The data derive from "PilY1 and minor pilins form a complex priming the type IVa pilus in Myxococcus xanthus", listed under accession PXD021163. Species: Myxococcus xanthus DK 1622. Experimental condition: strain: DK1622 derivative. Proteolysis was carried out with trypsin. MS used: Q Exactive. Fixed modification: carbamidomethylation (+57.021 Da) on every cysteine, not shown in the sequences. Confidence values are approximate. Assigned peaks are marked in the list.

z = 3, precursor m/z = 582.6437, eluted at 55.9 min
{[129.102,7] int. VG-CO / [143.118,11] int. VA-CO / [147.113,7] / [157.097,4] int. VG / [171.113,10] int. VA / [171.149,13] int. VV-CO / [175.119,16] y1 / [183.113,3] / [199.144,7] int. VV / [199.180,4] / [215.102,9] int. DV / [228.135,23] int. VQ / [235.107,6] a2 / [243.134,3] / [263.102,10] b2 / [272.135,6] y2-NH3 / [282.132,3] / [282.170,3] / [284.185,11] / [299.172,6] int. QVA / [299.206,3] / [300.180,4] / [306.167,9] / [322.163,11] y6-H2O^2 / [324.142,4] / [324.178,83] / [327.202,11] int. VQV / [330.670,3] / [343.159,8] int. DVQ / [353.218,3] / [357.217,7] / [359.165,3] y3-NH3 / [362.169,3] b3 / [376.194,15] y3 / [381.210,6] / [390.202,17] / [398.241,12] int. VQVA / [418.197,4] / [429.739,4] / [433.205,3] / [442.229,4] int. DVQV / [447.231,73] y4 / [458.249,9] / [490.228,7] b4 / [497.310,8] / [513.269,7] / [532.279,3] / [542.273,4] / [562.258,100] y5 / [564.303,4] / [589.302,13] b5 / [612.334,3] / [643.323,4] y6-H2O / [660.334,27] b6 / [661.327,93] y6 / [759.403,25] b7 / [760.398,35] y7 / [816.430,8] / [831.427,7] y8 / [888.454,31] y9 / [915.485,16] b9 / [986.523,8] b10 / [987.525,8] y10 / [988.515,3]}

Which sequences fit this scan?
FDVQVAVVGAVVDASNR (very high)

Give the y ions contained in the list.
y1, y3, y4, y5, y6, y7, y8, y9 and y10.

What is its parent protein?
Efflux transporter, RND family, MFP subunit (MXAN_2968, Q1D846), residues 250 to 266.